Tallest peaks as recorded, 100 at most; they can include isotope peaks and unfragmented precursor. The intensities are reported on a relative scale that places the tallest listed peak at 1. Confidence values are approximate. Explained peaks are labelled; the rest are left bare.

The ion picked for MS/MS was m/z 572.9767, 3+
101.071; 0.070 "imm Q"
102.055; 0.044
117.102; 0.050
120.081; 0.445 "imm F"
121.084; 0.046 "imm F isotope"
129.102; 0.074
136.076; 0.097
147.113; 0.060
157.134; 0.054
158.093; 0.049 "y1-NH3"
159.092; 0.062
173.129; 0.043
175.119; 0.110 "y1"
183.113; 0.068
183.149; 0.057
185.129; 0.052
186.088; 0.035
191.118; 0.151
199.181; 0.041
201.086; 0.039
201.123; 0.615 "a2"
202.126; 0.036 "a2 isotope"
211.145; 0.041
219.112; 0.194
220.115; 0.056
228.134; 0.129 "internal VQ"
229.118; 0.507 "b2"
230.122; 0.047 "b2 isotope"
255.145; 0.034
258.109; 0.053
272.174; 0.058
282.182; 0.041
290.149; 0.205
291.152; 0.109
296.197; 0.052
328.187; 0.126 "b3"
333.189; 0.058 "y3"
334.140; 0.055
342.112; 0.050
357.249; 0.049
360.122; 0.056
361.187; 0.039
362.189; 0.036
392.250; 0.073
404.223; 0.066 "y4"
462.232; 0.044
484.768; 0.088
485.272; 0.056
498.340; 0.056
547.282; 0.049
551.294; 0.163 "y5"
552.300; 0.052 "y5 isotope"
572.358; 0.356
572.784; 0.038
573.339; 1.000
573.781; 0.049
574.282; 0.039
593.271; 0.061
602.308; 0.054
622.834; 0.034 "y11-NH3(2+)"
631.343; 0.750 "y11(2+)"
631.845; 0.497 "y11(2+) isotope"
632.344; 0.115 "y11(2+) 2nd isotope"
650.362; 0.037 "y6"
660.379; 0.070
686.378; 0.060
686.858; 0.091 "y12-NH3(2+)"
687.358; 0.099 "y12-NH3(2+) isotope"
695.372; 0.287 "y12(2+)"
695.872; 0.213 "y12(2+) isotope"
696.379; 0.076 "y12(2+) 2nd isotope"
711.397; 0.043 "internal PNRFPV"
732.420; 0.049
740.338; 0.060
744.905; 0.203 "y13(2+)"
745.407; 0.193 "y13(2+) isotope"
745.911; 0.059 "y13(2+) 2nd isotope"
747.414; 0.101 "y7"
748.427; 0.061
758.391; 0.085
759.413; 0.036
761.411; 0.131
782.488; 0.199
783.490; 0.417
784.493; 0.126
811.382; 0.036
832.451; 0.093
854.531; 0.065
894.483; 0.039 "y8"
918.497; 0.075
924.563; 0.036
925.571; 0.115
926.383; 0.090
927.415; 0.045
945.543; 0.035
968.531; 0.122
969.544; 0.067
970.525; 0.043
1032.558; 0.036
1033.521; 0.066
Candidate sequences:
1. DLVQPNRFPVFATGR (confidence 99%)
Elemental formula: C78H121N23O21
Share of listed intensity explained: 46%
Cleavages seen: 10 of 14
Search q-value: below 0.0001
Neutral mass: 1715.908 Da
Order not fixed by the main ion series: D1-L2, P5-R7, T13-G14
Apparently also in the isolation window: FAAAPLAALAAR [z=2] - b2 at 219.112; b3 at 290.149; b4 at 361.187; y8 at 782.488; y10 at 924.563

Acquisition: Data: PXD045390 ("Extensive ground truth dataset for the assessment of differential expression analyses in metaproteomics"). Enzymatic digestion was performed using trypsin. Fragmentation was carried out by HCD, with Orbitrap Exploris 480 as the instrument.